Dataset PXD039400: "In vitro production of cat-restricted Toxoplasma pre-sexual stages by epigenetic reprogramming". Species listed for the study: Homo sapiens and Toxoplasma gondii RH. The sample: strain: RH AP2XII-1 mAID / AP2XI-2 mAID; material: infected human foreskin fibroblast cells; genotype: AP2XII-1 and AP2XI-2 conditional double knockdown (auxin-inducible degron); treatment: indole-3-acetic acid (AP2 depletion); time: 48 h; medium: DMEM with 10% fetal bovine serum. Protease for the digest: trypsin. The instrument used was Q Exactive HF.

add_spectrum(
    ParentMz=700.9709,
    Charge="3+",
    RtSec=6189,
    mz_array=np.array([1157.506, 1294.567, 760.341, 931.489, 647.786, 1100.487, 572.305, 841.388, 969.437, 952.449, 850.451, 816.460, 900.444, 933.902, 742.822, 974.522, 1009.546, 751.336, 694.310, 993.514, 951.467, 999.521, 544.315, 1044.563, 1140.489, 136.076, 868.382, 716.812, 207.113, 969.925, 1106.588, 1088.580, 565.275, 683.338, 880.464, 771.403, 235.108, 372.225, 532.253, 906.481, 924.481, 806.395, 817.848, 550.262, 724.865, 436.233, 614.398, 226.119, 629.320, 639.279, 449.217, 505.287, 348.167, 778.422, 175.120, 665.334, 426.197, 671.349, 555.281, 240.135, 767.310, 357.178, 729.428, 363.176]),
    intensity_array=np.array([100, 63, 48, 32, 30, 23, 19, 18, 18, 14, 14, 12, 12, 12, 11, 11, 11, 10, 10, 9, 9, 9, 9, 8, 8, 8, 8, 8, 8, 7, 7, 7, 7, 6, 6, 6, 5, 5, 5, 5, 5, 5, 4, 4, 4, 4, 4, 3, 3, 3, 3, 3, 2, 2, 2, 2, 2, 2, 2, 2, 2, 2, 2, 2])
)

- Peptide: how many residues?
  Peptide length = 17 residues.

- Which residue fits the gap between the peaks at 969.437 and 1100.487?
  Observed 131.050, residue mass 131.040, matched to methionine (M).

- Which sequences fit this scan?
  YAMTDPQHGMQFEEFNR (99%)

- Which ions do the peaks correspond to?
    175.120 y1
  436.233 y3
  565.275 y4
  694.310 y5
  841.388 y6
  969.437 y7
  1100.487 y8
  1157.506 y9
  1294.567 y10
  647.786 y10 2+
  760.341 y12 2+
  817.848 y13 2+
  868.382 y14 2+
  933.902 y15 2+
  235.108 b2
  1140.489 y9-NH3
  639.279 y10-NH3 2+
  751.336 y12-H2O 2+
  207.113 a2
  226.119 int(PQ)
  363.176 int(PQH)
  136.076 imm Y